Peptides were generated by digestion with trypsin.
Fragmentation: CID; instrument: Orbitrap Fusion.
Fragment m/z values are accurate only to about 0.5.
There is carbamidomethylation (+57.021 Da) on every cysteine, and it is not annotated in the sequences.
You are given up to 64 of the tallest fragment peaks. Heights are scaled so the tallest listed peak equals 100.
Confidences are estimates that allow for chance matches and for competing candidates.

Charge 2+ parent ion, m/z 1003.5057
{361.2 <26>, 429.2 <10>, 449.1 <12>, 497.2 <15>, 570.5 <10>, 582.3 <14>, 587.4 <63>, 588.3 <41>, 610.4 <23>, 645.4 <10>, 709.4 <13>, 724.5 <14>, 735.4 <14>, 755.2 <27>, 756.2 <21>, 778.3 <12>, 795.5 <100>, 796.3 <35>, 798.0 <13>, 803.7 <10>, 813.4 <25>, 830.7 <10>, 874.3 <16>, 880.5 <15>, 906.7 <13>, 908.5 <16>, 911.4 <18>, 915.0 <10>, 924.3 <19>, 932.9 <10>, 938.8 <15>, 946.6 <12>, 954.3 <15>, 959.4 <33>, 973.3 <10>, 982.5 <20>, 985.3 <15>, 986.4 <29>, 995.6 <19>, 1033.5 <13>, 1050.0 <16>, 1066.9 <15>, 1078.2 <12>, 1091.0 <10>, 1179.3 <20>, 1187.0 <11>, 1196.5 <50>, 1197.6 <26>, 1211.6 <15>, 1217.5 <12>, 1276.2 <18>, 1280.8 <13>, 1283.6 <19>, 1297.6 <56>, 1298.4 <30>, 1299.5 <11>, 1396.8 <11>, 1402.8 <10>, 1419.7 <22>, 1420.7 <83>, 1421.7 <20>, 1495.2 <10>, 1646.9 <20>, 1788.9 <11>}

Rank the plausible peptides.
AYFDLVTGKTDAHPEWR, probability 99%

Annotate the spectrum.
361.2,y2+ +WR
587.4,y4+ +PE
724.5,y5+ +H
795.5,y6+ +A
1196.5,y10+
1297.6,y11+ +T
1396.8,y12+ +V
497.2,b4+
610.4,b5+ +L
709.4,b6+ +V
995.6,b9+ +TGK
1211.6,b11+ +TD
1419.7,b13+ +AH
1402.8,b13-NH3+
582.3,a5+
796.3,y6+ M+1
1197.6,y10+ M+1
1298.4,y11+ M+1